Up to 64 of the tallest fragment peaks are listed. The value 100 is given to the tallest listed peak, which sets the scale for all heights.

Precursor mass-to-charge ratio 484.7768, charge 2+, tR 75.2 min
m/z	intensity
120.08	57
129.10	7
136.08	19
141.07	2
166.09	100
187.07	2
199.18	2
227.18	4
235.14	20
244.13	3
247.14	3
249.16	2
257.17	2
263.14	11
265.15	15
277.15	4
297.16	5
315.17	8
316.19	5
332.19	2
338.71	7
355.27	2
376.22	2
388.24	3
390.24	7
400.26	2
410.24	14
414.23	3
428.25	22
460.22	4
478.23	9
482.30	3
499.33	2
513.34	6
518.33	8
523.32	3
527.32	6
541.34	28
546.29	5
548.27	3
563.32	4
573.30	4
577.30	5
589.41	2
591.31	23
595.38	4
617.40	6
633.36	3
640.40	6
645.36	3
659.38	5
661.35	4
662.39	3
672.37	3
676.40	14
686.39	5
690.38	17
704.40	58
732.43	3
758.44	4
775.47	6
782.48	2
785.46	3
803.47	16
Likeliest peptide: ADKLIYVF, probability 99%
Modifications: none
Precursor error: +1.2 ppm
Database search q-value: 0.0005
Protein match: Protein mono-ADP-ribosyltransferase PARP9 (PARP9, Q8IXQ6)
Species: Homo sapiens
Precursor neutral mass: 967.539 Da
Order taken from the database: A1-D2
Identified fragments: immonium F = 120.08, immonium Y = 136.08, y1 = 166.09, b2 = 187.07, int(LI-CO) = 199.18, int(LI) = 227.18, int(YV-CO) = 235.14, int(DK) = 244.13, y2-H2O = 247.14, int(IY-CO) = 249.16, int(YV) = 263.14, y2 = 265.15, int(IY) = 277.15, b3-H2O = 297.16, b3 = 315.17, int(KLI) = 355.27, int(IYV) = 376.22, int(LIY) = 390.24, a4 = 400.26, b4-H2O = 410.24, b4 = 428.25, a5 = 513.34, int(KLIY) = 518.33, b5-H2O = 523.32, b5 = 541.34, a6 = 676.40, b6-H2O = 686.39, b6 = 704.40, a7 = 775.47, y6 = 782.48, b7-H2O = 785.46, b7 = 803.47

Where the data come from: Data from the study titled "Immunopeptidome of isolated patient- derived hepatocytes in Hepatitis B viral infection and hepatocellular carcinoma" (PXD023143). The biological source of the sample is Homo sapiens. Recorded for this sample: extract: HLA-I bound peptides (immunoprecipitation). No protease step here; the peptides were measured undigested. Acquisition: HCD on Orbitrap Fusion Lumos.